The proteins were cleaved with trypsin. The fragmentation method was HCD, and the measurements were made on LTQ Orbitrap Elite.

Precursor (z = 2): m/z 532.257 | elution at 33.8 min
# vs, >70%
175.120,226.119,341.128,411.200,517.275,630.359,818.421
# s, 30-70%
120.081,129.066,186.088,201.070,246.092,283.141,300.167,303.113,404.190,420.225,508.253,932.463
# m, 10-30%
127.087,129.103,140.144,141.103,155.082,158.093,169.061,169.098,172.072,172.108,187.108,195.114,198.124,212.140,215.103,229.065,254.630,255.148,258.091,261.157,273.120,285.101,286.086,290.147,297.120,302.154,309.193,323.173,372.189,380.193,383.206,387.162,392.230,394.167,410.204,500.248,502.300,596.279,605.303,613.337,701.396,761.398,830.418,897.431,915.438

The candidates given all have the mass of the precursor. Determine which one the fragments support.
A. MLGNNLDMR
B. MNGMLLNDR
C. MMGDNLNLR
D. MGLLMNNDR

MNGMLLNDR, choice B.

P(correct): 99%
What each peak is: 158.093 y1-NH3, 175.120 y1, 229.065 b2-NH3, 246.092 b2, 273.120 y2-NH3, 285.101 b3-H2O, 286.086 b3-NH3, 290.147 y2, 302.154 int(GML), 303.113 b3, 387.162 y3-NH3, 404.190 y3, 500.248 y4-NH3, 517.275 y4, 613.337 y5-NH3, 630.359 y5, 761.398 y6, 818.421 y7, 915.438 y8-NH3, 932.463 y8